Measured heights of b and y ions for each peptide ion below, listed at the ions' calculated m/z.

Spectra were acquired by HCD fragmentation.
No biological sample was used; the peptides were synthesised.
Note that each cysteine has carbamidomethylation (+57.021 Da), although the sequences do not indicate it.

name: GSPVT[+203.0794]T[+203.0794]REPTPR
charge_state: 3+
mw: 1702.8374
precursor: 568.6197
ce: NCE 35
x: [145.061, 175.119, 242.114, 272.172, 341.182, 470.272, 530.275, 599.315, 682.339, 731.873, 755.416, 780.399]
ab: [12, 18, 6, 16, 2, 100, 5, 13, 8, 6, 2, 35]
annotation: ["b2", "y1", "b3", "y2", "b4", "y4", "y7^2", "y5", "y8^2", "y9^2", "y6", "y10^2"]

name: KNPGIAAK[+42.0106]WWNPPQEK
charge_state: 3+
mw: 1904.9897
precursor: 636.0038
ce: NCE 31
x: [147.113, 243.145, 276.155, 299.663, 404.214, 411.745, 501.267, 510.303, 581.341, 597.825, 598.320, 652.378, 712.362, 822.483, 832.433, 880.449, 898.442, 1008.562, 1084.521]
ab: [6, 2, 5, 3, 1, 2, 17, 7, 3, 2, 100, 7, 29, 25, 2, 6, 18, 16, 12]
annotation: ["y1", "b2", "y2", "y5^2", "y3", "b8^2", "y4", "b5", "b6", "b10^2", "y5", "b7", "y6", "b8", "y14^2", "b15^2", "y7", "b9", "y8"]

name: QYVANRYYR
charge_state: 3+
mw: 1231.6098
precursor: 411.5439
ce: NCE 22
x: [175.119, 329.177, 386.198, 421.717, 471.251, 501.246, 552.783]
ab: [1, 2, 15, 100, 57, 2, 10]
annotation: ["y1", "y4^2", "y5^2", "y6^2", "y7^2", "y3", "y8^2"]

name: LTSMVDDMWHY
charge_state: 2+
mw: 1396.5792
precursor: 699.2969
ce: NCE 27
x: [182.081, 215.139, 302.171, 319.140, 433.212, 483.195, 505.219, 532.280, 548.715, 592.231, 636.260, 642.755, 751.287, 762.334, 866.314, 965.382, 1096.423, 1183.455, 1284.502]
ab: [3, 65, 16, 67, 7, 4, 23, 4, 5, 4, 16, 5, 23, 1, 85, 82, 30, 100, 21]
annotation: ["y1", "b2", "b3", "y2", "b4", "y7^2", "y3", "b5", "y8^2", "y9^2", "y4", "y10^2", "y5", "b7", "y6", "y7", "y8", "y9", "y10"]

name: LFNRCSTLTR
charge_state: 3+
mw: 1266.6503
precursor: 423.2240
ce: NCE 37
x: [175.119, 261.160, 266.156, 276.167, 369.184, 389.251, 447.235, 490.298, 496.753, 504.256, 531.304, 577.330, 577.790, 691.334, 737.361, 879.414]
ab: [67, 2, 2, 20, 1, 18, 8, 17, 2, 72, 1, 25, 100, 1, 29, 5]
annotation: ["y1", "b2", "b4^2", "y2", "y6^2", "y3", "y7^2", "y4", "b8^2", "y8^2", "b4", "y5", "y9^2", "b5", "y6", "b7"]

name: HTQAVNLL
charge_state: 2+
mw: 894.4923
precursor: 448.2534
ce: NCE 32
x: [132.102, 219.608, 239.114, 245.186, 269.143, 367.172, 382.706, 438.210, 537.278, 651.321, 764.405]
ab: [47, 3, 51, 18, 4, 48, 3, 82, 60, 100, 17]
annotation: ["y1", "b4^2", "b2", "y2", "b5^2", "b3", "b7^2", "b4", "b5", "b6", "b7"]

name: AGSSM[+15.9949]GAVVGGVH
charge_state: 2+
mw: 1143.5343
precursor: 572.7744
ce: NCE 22
x: [129.066, 156.077, 216.098, 255.145, 303.130, 312.167, 369.188, 421.713, 450.165, 465.229, 468.257, 507.187, 508.745, 537.256, 567.325, 578.224, 638.362, 677.292, 695.383, 776.361, 833.382, 842.419, 890.404, 929.451, 989.472, 1016.483]
ab: [5, 35, 9, 3, 11, 13, 89, 19, 36, 60, 85, 7, 74, 27, 62, 21, 19, 32, 100, 31, 5, 35, 3, 9, 10, 3]
annotation: ["b2", "y1", "b3", "y2", "b4", "y3", "y4", "y9^2", "b5", "y10^2", "y5", "b6", "y11^2", "y12^2", "y6", "b7", "y7", "b8", "y8", "b9", "b10", "y9", "b11", "y10", "b12", "y11"]

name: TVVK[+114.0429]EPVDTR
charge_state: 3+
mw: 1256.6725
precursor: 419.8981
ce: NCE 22
x: [175.119, 201.123, 276.167, 294.161, 300.192, 336.190, 384.716, 391.194, 479.751, 490.262, 529.285, 542.330, 578.820, 587.315, 671.372, 716.357]
ab: [2, 31, 23, 20, 2, 3, 1, 21, 17, 6, 100, 1, 4, 36, 4, 17]
annotation: ["y1", "b2", "y2", "y5^2", "b3", "b5^2", "b6^2", "y3", "y7^2", "y4", "y8^2", "b4", "y9^2", "y5", "b5", "y6"]

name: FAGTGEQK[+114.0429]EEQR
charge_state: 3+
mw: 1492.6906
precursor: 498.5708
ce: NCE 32
x: [175.119, 219.113, 276.134, 303.178, 377.182, 402.204, 432.220, 434.203, 466.233, 530.755, 559.265, 561.263, 609.789, 638.300, 673.818, 691.305, 803.401, 931.459, 933.442, 1060.502, 1117.523, 1218.571]
ab: [24, 44, 6, 48, 2, 6, 47, 2, 11, 11, 31, 100, 32, 43, 28, 2, 61, 37, 2, 12, 20, 1]
annotation: ["y1", "b2", "b3", "y2", "b4", "y5^2", "y3", "b5", "y6^2", "y7^2", "y8^2", "y4", "y9^2", "y10^2", "y11^2", "b7", "y5", "y6", "b8", "y7", "y8", "y9"]